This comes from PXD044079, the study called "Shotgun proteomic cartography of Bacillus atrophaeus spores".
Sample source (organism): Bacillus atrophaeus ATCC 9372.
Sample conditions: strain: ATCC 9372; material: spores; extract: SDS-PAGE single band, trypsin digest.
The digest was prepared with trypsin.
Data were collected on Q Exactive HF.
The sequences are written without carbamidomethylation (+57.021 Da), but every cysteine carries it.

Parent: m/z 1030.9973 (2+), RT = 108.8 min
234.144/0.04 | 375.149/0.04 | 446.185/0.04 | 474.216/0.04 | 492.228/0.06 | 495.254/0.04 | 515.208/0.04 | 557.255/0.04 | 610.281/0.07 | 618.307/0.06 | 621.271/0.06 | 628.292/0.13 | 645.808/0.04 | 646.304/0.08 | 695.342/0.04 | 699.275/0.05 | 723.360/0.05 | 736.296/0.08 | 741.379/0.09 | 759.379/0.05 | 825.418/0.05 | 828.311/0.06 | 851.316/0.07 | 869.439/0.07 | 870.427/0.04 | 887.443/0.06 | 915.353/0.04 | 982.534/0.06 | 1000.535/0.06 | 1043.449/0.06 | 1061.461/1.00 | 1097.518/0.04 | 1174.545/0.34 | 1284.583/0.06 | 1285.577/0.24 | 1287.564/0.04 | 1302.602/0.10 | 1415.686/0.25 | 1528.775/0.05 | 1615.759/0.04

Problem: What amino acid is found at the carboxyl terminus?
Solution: K, lysine.

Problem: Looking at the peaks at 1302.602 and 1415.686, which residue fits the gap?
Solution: Peak-to-peak difference 113.084; matches leucine or isoleucine (L/I), residue mass 113.084.

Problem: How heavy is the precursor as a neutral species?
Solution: (m/z − 1.00728) × 2 = 2059.980 Da.

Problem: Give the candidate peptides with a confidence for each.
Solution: ATGTDSLLQLPLDDEEESK
P(correct): 0.99

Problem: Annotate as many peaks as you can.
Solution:
- 234.144: y2
- 375.149: int TGTD
- 446.185: b5
- 474.216: y4-H2O
- 492.228: y4
- 515.208: b6-H2O
- 618.307: a7
- 621.271: y5
- 628.292: b7-H2O
- 646.304: b7
- 736.296: y6
- 741.379: b8-H2O
- 759.379: b8
- 851.316: y7
- 869.439: b9-H2O
- 887.443: b9
- 1000.535: b10
- 1043.449: y9-H2O
- 1061.461: y9
- 1174.545: y10
- 1284.583: y11-H2O
- 1285.577: y11-NH3
- 1302.602: y11
- 1415.686: y12
- 1528.775: y13

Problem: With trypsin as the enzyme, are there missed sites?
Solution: Missed sites: 0.

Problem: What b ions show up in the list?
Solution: b5, b7, b8, b9 and b10.